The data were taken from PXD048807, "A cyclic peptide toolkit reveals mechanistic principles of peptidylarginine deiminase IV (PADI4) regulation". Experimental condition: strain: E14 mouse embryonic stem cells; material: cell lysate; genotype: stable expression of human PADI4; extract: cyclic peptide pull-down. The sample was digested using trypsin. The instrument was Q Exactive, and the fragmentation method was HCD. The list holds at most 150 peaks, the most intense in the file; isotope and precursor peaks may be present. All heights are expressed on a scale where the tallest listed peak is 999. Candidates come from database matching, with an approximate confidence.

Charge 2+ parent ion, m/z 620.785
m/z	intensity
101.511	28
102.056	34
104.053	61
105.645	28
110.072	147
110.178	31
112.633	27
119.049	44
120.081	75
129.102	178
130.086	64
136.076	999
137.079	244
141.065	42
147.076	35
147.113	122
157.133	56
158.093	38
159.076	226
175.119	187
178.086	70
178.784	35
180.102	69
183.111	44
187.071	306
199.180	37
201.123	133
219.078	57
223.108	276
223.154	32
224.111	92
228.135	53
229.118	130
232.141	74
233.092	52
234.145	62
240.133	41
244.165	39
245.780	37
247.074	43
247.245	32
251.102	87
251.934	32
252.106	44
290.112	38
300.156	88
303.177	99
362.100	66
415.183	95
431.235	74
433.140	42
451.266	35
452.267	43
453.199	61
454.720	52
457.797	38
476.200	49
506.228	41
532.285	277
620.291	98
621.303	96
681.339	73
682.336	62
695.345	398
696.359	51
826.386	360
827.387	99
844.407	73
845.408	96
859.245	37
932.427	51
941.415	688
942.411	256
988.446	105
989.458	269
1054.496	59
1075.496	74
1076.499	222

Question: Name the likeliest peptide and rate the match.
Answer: DAIDMYTQAGR [confident]

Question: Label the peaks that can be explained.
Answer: 104.053: immonium M, 136.076: immonium Y, 137.079: immonium Y isotope, 158.093: y1-NH3+, 159.076: a2+, 175.119: y1+, 187.071: b2+, 201.123: internal ID-CO, 219.078: internal DM-CO, 229.118: internal ID, 232.141: y2+, 247.074: internal DM, 300.156: b3+, 303.177: y3+, 415.183: b4+, 431.235: y4+, 532.285: y5+, 695.345: y6+, 826.386: y7+, 827.387: y7+ isotope, 941.415: y8+, 942.411: y8+ isotope, 1054.496: y9+

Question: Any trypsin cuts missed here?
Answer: No site was missed.

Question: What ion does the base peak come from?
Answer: m/z 136.076 is assigned as immonium Y, that is, the immonium ion of tyrosine.